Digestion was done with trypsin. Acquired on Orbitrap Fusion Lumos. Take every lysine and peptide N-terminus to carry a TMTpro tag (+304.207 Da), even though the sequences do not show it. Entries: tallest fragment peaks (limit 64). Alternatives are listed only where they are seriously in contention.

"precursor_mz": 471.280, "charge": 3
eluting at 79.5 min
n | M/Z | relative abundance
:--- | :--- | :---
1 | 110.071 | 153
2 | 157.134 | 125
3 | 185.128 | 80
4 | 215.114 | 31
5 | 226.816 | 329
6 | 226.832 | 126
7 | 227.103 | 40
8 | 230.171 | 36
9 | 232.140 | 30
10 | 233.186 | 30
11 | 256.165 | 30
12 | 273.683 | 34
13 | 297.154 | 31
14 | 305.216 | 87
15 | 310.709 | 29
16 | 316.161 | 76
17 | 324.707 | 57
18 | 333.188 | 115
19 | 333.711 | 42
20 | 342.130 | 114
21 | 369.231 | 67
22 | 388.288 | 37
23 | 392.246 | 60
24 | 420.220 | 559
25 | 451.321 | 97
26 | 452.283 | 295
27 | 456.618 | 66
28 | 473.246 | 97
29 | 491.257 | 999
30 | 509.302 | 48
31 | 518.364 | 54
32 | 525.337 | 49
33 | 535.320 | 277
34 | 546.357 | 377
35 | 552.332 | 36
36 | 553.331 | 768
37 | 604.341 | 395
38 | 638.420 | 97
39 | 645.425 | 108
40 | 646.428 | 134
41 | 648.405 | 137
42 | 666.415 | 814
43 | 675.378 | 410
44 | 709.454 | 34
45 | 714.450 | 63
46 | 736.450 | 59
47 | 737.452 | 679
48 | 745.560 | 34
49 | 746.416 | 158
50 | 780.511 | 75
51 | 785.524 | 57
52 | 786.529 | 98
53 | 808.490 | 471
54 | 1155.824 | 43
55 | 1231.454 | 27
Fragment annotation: [(232.14, "y2"), (333.19, "y3"), (420.22, "y4"), (491.26, "y5"), (604.34, "y6"), (675.38, "y7"), (746.42, "y8"), (452.28, "b1"), (553.33, "b2"), (666.42, "b3"), (737.45, "b4"), (808.49, "b5"), (215.11, "y2-NH3"), (316.16, "y3-NH3"), (473.25, "y5-H2O"), (535.32, "b2-H2O"), (648.41, "b3-H2O"), (525.34, "a2"), (638.42, "a3"), (709.45, "a4"), (157.13, "LA-CO internal"), (185.13, "LA internal"), (256.17, "LAA internal"), (305.22, "intact tag")]
Candidate peptides:
1. FTLAALASTGR, 0.99
Formula: C57[13C]7H107N15[15N]2O18; Monoisotopic mass: 1410.8156 Da; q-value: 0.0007; Precursor neutral mass: 1410.818 Da